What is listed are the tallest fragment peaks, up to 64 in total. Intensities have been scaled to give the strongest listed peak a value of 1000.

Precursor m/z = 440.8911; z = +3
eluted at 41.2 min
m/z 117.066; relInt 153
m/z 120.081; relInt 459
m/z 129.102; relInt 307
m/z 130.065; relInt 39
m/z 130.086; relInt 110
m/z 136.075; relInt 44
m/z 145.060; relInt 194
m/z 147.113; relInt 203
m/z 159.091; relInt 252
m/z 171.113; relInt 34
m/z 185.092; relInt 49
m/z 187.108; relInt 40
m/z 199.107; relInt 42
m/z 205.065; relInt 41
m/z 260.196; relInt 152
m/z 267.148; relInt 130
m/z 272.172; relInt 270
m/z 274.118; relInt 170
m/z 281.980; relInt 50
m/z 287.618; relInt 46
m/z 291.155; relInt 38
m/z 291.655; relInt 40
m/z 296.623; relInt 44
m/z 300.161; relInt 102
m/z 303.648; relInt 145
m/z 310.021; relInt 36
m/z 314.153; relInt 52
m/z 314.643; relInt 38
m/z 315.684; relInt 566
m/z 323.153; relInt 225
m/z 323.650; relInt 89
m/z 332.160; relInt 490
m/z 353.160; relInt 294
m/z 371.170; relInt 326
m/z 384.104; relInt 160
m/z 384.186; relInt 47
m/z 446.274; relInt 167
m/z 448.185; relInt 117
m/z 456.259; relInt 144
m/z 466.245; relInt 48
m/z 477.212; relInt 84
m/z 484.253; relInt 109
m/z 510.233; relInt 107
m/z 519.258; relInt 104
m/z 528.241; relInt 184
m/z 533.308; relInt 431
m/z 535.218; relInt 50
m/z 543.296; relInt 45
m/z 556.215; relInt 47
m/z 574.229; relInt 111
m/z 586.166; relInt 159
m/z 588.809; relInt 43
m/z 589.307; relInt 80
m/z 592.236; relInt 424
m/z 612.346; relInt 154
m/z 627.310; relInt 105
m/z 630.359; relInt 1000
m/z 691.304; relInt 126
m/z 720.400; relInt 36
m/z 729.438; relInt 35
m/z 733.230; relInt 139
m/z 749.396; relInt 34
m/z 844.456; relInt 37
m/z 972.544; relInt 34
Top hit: GSGM[Oxidation]KDVPSWLK
Certainty: 99%
Other candidates: none
PTMs: oxidation on M4
Molecular formula: C58H93N15O18S
Theoretical neutral mass: 1319.6544 Da
Precursor error: -2.2 ppm
Cleavages seen: 9 of 11
From protein: Protein Smaug homolog 2 (SAMD4B, Q5PRF9)
Residues: 298-309
Neutral mass: 1319.651 Da
Stretches of unproven order: G1-S2, G3-M4
Assignments:
- y1, 147.113
- y2, 260.196
- y3, 446.274
- y4, 533.308
- y5, 630.359
- y5++, 315.684
- y7, 844.456
- y8, 972.544
- y10++, 588.809
- b2, 145.060
- b5, 477.212
- b6, 592.236
- b6++, 296.623
- b7, 691.304
- y1-H2O, 129.102
- y1-NH3, 130.086
- y5-H2O, 612.346
- b6-CH4SO, 528.241
- b6-H2O, 574.229
- b6-H2O++, 287.618
- b7-CH4SO, 627.310
- a2, 117.066
- int PS, 185.092
- int GM[Oxidation], 205.065
- int SW, 274.118
- int PSW-H2O, 353.160
- int PSW, 371.170
- int GM[Oxidation]KD, 448.185
- int PSWL, 484.253
- immonium W, 159.091

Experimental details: The sample comes from Homo sapiens. Spectra were acquired by HCD fragmentation.